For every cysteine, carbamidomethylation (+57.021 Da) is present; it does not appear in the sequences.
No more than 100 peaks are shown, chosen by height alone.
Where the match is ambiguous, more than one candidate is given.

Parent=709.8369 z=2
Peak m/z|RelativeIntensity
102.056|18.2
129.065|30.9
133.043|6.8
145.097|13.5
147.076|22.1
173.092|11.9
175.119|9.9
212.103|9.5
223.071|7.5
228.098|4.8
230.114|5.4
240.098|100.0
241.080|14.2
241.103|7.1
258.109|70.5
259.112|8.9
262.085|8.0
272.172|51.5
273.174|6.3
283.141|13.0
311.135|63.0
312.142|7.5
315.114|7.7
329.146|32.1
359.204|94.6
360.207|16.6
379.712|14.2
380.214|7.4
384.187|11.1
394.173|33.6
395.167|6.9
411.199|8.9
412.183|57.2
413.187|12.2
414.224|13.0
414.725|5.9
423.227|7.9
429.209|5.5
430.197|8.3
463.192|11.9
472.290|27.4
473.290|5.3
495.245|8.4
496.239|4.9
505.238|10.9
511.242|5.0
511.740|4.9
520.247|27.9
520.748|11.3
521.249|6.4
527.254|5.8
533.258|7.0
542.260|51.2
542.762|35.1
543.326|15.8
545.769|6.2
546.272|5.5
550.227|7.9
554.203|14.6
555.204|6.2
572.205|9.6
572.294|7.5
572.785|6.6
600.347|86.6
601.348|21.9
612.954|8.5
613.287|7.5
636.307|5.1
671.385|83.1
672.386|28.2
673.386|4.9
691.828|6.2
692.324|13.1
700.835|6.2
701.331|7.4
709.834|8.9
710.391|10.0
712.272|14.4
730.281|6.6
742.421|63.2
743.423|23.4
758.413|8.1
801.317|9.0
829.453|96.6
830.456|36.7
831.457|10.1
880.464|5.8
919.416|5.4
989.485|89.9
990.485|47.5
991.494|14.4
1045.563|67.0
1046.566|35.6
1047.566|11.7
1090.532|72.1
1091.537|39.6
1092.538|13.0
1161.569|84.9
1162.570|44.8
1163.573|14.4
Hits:
- EQATCSAAGAISPR (prob. 99%)
Mods: only the fixed ones
Molecular formula: C56H95N19O22S
Precursor mass error: -1.9 ppm
Matched intensity: 73%
Measured neutral mass: 1417.659 Da
Order taken from the database: E1-Q2
Ions assigned:
| m/z | ion |
|---|---|
| 102.056 | a1 |
| 129.065 | internal-AG |
| 133.043 | imm C(cam) |
| 145.097 | internal-AT-CO |
| 173.092 | internal-AT |
| 175.119 | y1 |
| 230.114 | a2 |
| 240.098 | b2-H2O |
| 241.080 | b2-NH3 |
| 241.103 | b2-H2O iso1 |
| 258.109 | b2 |
| 259.112 | b2 iso1 |
| 262.085 | internal-TC |
| 272.172 | y2 |
| 273.174 | y2 iso1 |
| 311.135 | b3-H2O |
| 312.142 | b3-H2O iso1 |
| 329.146 | b3 |
| 359.204 | y3 |
| 360.207 | y3 iso1 |
| 412.183 | b4-H2O |
| 413.187 | b4-H2O iso1 |
| 430.197 | b4 |
| 472.290 | y4 |
| 473.290 | y4 iso1 |
| 495.245 | y10 2+ |
| 543.326 | y5 |
| 545.769 | y11 2+ |
| 546.272 | y11 2+ iso1 |
| 600.347 | y6 |
| 601.348 | y6 iso1 |
| 636.307 | y13-H2O 2+ |
| 671.385 | y7 |
| 672.386 | y7 iso1 |
| 673.386 | y7 iso2 |
| 700.835 | precursor-H2O 2+ |
| 701.331 | precursor-NH3 2+ |
| 709.834 | precursor 2+ |
| 730.281 | b7-H2O |
| 742.421 | y8 |
| 743.423 | y8 iso1 |
| 801.317 | b8-H2O |
| 829.453 | y9 |
| 830.456 | y9 iso1 |
| 831.457 | y9 iso2 |
| 989.485 | y10 |
| 990.485 | y10 iso1 |
| 991.494 | y10 iso2 |
| 1090.532 | y11 |
| 1091.537 | y11 iso1 |
| 1092.538 | y11 iso2 |
| 1161.569 | y12 |
| 1162.570 | y12 iso1 |
| 1163.573 | y12 iso2 |

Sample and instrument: Species in the dataset: Caenorhabditis briggsae and Pristionchus pacificus. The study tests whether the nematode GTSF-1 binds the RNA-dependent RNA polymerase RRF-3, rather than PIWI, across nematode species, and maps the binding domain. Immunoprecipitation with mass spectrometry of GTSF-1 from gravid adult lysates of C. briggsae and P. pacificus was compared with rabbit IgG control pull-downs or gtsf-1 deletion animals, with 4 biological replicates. Digestion of the proteins employed trypsin. Spectra were acquired by HCD fragmentation; the instrument was Q Exactive Plus.